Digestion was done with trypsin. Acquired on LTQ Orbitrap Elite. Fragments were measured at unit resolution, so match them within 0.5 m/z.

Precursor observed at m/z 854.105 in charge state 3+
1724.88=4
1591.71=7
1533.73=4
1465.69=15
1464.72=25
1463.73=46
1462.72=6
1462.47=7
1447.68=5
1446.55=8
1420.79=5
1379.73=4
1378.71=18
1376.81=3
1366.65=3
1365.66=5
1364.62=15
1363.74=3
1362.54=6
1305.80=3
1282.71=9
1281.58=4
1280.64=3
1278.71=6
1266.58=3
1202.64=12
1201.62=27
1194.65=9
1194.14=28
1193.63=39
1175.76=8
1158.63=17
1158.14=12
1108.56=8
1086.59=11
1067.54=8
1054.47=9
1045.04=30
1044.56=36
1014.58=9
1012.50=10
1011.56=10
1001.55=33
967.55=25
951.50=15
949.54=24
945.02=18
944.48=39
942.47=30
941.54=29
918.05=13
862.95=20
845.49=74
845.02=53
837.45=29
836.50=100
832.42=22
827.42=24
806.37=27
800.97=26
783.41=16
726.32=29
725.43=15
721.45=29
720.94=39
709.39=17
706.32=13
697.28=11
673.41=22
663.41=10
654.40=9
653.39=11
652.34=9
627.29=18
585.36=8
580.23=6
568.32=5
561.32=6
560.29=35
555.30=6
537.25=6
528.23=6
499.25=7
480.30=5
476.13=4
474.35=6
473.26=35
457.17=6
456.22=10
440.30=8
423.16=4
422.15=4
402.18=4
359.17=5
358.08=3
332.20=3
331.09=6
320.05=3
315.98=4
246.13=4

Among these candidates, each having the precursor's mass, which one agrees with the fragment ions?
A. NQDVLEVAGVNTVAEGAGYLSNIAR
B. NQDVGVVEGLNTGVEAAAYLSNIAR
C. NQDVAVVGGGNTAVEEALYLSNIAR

Final answer: C, NQDVAVVGGGNTAVEEALYLSNIAR.

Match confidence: 99%
Labelled peaks:
246.13,y(2)
358.08,b(3)
359.17,y(3)
456.22,y(4)-NH3
473.26,y(4)
474.35,y(4) isotope
528.23,b(5)
560.29,y(5)
561.32,y(5) isotope
627.29,b(6)
673.41,y(6)
697.28,b(15)-H2O^2+
706.32,b(15)^2+
709.39,b(7)-NH3
726.32,b(7)
783.41,b(8)
806.37,b(17)^2+
832.42,y(15)^2+
836.50,y(7)
837.45,y(7) isotope
862.95,b(18)^2+
918.05,y(18)^2+
944.48,b(19)^2+
949.54,y(8)
967.55,y(19)^2+
1011.56,b(11)
1044.56,b(21)^2+
1158.14,b(23)^2+
1193.63,b(24)^2+
1278.71,y(11)
1282.71,b(14)
1724.88,b(18)